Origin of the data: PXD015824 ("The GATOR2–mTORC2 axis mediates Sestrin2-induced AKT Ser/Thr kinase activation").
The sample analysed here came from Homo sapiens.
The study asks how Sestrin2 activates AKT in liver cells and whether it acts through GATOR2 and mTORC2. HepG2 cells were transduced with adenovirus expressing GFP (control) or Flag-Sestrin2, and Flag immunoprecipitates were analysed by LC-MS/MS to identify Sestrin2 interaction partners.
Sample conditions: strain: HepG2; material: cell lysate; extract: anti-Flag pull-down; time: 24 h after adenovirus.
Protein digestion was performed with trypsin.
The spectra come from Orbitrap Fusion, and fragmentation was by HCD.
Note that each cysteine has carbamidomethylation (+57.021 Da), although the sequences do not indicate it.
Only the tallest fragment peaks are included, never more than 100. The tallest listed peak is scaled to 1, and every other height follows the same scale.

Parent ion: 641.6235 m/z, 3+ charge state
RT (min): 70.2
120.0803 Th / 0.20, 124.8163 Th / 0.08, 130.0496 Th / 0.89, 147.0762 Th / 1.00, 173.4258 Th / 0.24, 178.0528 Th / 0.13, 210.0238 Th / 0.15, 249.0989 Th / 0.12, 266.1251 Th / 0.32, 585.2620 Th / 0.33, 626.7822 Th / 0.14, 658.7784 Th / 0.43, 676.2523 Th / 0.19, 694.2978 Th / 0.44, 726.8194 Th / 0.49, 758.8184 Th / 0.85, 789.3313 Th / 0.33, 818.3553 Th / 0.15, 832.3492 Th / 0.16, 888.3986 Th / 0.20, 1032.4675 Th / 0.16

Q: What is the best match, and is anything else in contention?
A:
  HQCSYLVGSHM(+15.99)AEFLQ [0.98]

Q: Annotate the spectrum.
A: y1 = 147.0762, y1-NH3 = 130.0496, b13 2+ = 758.8184, b12 2+ = 694.2978, b11 2+ = 658.7784, b6 = 789.3313, b10 2+ = 585.2620, b2 = 266.1251, b7 = 888.3986, imm(F) = 120.0803, b5 = 676.2523, b9 = 1032.4675, b14 2+ = 832.3492, b2-NH3 = 249.0989

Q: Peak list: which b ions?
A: b2, b5, b6, b7, b9, b10, b11, b12, b13 and b14.

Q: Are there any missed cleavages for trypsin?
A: No missed cleavages.

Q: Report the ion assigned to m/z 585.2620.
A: mz=585.2620; ion=b10 2+; description=the first 10 residues (HQCSYLVGSH), charge 2+